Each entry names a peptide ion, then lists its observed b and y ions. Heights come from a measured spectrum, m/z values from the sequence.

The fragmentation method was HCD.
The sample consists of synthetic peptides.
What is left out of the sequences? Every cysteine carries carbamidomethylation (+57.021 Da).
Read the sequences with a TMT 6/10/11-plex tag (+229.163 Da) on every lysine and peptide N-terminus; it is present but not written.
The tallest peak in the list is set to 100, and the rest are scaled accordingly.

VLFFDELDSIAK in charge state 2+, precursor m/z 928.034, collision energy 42
329.2386 | 100% b1+ / 376.2757 | 38% y1+ / 442.3227 | 60% b2+ / 447.3128 | 35% y2+ / 560.3969 | 7% y3+ /
589.3911 | 24% b3+ / 647.4290 | 22% y4+ / 736.4595 | 6% b4+ / 762.4559 | 7% y5+ / 851.4865 | 20% b5+ /
875.5400 | 3% y6+ / 980.5291 | 9% b6+ / 1004.5825 | 4% y7+ / 1093.6132 | 2% b7+ / 1119.6095 | 2% y8+ /
1208.6400 | 8% b8+ / 1266.6779 | 2% y9+ / 1295.6721 | 3% b9+ / 1413.7463 | 1% y10+

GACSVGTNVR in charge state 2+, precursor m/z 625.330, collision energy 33
175.1190 | 100% y1+ / 287.1917 | 10% b1+ / 518.2595 | 15% b3+ / 605.2914 | 45% b4+ / 704.3599 | 46% b5+ /
732.3999 | 18% y7+ / 761.3813 | 16% b6+ / 862.4290 | 27% b7+ / 892.4305 | 11% y8+ / 963.4677 | 15% y9+ /
976.4719 | 80% b8+ / 1075.5404 | 33% b9+

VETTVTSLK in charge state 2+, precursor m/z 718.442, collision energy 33
329.2386 | 100% b1+ / 376.2757 | 93% y1+ / 458.2812 | 85% b2+ / 489.3598 | 29% y2+ / 559.3289 | 35% b3+ /
576.3918 | 46% y3+ / 660.3766 | 48% b4+ / 677.4395 | 79% y4+ / 759.4450 | 46% b5+ / 776.5079 | 28% y5+ /
860.4927 | 20% b6+ / 877.5556 | 22% y6+ / 947.5247 | 15% b7+ / 978.6033 | 33% y7+ / 1060.6088 | 10% b8+ /
1107.6459 | 42% y8+